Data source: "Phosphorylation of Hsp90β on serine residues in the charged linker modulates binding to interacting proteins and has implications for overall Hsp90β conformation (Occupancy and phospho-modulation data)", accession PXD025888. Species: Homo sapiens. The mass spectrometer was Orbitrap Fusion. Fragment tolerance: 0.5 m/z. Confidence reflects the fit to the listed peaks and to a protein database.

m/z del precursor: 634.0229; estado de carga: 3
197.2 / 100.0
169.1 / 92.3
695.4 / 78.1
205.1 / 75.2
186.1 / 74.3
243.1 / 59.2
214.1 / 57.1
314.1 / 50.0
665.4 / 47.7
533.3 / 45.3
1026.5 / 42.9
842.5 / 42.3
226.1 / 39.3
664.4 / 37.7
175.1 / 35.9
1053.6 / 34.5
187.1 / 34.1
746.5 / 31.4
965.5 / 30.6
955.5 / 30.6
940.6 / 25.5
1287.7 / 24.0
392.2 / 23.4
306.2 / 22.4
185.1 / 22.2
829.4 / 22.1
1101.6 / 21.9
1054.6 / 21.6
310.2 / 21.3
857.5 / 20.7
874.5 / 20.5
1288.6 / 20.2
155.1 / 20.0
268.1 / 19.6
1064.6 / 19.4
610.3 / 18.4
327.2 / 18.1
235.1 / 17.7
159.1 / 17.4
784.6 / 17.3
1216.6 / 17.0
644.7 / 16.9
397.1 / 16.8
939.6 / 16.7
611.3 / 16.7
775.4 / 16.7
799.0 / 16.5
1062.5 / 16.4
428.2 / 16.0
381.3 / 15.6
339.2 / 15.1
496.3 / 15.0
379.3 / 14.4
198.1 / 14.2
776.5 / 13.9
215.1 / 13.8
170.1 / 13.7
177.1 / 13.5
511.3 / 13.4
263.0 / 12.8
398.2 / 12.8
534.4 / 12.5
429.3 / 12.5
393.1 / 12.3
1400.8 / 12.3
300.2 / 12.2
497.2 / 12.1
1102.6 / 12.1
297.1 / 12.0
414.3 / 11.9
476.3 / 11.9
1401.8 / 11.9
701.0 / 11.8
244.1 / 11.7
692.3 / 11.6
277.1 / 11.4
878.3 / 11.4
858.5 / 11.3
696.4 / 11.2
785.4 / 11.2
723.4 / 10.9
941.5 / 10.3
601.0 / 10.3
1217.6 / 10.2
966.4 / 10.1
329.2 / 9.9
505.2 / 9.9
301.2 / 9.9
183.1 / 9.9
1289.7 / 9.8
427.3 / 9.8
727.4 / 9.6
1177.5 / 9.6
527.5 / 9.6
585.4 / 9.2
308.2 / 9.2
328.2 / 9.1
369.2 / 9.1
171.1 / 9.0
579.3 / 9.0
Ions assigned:
m/z 155.1: y_1 +K(+8)
m/z 226.1: y_2 +A
m/z 339.2: y_3 +I
m/z 476.3: y_4 +H
m/z 533.3: y_5 +G
m/z 746.5: y_7 +NV
m/z 874.5: y_8 +Q
m/z 1101.6: y_11 +GGI
m/z 1216.6: y_12 +D
m/z 1287.7: y_13 +A
m/z 644.7: y_13++
m/z 1400.8: y_14 +I
m/z 701.0: y_14++
m/z 799.0: y_16++ +PV
m/z 205.1: b_2 +FG
m/z 1026.5: b_11
m/z 857.5: y_8-NH3
m/z 177.1: a_2
m/z 585.4: a_6 or y_18+++
m/z 534.4: y_5 13C
m/z 858.5: y_8-NH3 13C
m/z 1102.6: y_11 13C
m/z 1217.6: y_12 13C
m/z 1288.6: y_13 13C
m/z 1401.8: y_14 13C
Top candidate: FGVPVIADGGIQNVGHIAK(+8), probability 0.99
Modified residues: a heavy SILAC label on K19
Precursor mass error: +0.6 ppm
Protein: Inosine-5'-monophosphate dehydrogenase 2 (IMPDH2, P12268)
Protein positions: 357-375
Protein's organism: Homo sapiens
Precursor neutral mass: 1899.047 Da
Stretches of unproven order: F1-G2, P4-V5, G9-I11, N13-V14